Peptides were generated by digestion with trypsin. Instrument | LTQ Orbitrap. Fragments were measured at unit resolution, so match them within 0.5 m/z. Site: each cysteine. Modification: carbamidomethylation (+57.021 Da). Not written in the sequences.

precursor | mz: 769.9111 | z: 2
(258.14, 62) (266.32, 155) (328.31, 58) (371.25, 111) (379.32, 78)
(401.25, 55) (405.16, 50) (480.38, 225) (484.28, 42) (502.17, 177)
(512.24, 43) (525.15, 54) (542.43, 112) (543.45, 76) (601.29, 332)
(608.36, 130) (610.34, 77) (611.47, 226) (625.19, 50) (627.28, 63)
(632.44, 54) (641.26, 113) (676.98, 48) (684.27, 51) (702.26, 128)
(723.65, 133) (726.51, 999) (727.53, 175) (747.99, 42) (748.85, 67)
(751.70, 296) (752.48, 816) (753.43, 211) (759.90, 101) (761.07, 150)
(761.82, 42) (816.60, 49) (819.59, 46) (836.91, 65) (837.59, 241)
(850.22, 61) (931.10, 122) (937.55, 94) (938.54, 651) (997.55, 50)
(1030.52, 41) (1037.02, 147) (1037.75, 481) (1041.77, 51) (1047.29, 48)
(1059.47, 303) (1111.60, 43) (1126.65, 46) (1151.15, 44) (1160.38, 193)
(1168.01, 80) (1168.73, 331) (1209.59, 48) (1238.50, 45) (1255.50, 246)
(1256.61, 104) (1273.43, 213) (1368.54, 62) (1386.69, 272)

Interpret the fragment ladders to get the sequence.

From precursor m/z 769.9111 and charge 2+, the neutral mass comes to 1537.808 Da.

Beginning at water plus a proton (19.018), read the y ions from the C-terminus:
y2 266.32: +247.30 = a mass that would fit C(+57.02) + S
y3 379.32: +113.00 = L/I
y4 480.38: +101.06 = T
y ion 608.36: +127.98 = a mass that would fit K/Q, or A + G
y ion 723.65: +115.29 = D
y ion 837.59: +113.94 = N
y ion 938.54: +100.95 = T
y ion 1037.75: +99.21 = V
y ion 1168.73: +130.98 = M
Last y -> MH+ (whole peptide): 370.08 = residues not identified by this step

b ions, from the N-terminus, starting at a proton (1.007):
b ion 258.14: +257.13 = a mass that would fit A + W, or C(+57.02) + P, or E + K/Q, or R + T
b ion 371.25: +113.11 = L/I
b ion 502.17: +130.92 = M
b ion 601.29: +99.12 = V
b ion 702.26: +100.97 = T
b ion 816.60: +114.34 = N
b ion 1059.47: +242.87 = a mass that would fit D + K/Q, or E + N, or G + W, or R + S
b ion 1160.38: +100.91 = T
b ion 1273.43: +113.05 = L/I
b ion 1386.69: +113.26 = L/I
From the end of the b ladder to the whole peptide (MH+, less water): 134.11 = residues not identified by this step

What the steps support is <gap 257.13>LMVTND<gap 127.98>TLL<gap 134.11>; they leave the rest open. Read L as L or I.

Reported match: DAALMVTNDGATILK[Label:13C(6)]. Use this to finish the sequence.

- DAA: calculated 257.101, observed 257.13
- GA: calculated 128.059, observed 127.98
- K[Label:13C(6)]: calculated 134.115, observed 134.11
Its calculated mass is 1537.812 Da, and the precursor gives 1537.808.

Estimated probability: 0.99
Fragment annotation:
- 258.14: b3
- 266.32: y2
- 371.25: b4
- 379.32: y3
- 480.38: y4
- 484.28: b5-H2O
- 502.17: b5
- 601.29: b6
- 608.36: y6
- 641.26: y12^2+
- 676.98: y13^2+
- 684.27: b7-H2O
- 702.26: b7
- 723.65: y7
- 761.07: precursor-H2O^2+
- 816.60: b8
- 819.59: y8-H2O
- 837.59: y8
- 938.54: y9
- 1037.75: y10
- 1059.47: b11
- 1160.38: b12
- 1168.73: y11
- 1255.50: b13-H2O
- 1273.43: b13
- 1368.54: b14-H2O
- 1386.69: b14